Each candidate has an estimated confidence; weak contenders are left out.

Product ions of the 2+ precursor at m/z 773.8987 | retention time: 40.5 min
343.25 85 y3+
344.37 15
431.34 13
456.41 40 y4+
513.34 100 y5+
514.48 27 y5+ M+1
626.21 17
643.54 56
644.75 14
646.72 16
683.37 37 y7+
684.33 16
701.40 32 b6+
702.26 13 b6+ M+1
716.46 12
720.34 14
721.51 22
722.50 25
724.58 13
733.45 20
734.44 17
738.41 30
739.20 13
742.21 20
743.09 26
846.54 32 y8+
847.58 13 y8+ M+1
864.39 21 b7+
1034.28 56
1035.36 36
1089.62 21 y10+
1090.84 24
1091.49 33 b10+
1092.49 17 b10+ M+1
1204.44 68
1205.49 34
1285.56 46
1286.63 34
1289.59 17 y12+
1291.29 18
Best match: (cam)-VTAENEYGIGLPAR
Probability: 0.70
Observed mass: 1545.783 Da

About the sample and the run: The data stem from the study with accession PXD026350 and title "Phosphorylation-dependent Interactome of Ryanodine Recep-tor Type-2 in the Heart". The biological material was derived from Mus musculus. Sample conditions: material: heart ventricle lysate; treatment: anti-RyR2 antibody. Protein cleavage by trypsin. Acquisition: CID on LTQ Orbitrap Discovery. Fragments were measured at unit resolution, so match them within 0.5 m/z.